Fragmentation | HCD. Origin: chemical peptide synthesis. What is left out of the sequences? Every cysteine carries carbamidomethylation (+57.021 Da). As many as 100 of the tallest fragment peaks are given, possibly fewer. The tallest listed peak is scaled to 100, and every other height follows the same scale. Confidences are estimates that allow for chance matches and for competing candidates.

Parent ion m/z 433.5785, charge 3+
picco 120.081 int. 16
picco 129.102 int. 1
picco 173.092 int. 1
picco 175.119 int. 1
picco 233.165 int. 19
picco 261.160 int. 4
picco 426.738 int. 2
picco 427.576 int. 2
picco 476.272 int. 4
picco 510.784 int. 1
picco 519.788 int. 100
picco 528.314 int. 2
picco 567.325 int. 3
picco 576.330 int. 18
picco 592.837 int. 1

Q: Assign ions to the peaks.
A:
* 175.119 = y1
* 426.738 = y7++
* 476.272 = y8++
* 519.788 = y9++
* 576.330 = y10++
* 261.160 = b2
* 510.784 = y9-H2O++
* 567.325 = y10-H2O++
* 233.165 = a2
* 427.576 = p-H2O+++
* 120.081 = F immonium

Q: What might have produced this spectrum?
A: FLSVTRAVSYR [0.99]

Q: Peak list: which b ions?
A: b2.

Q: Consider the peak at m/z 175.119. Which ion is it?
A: At m/z 175.119 the ion is y1, which denotes the last residue (R), charge 1+.

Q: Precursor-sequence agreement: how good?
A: The calculated value is m/z 433.5787, and the resulting error is -0.5 ppm.

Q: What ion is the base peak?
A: The ion observed at m/z 519.788 is y9++. It represents the last 9 residues (SVTRAVSYR), charge 2+.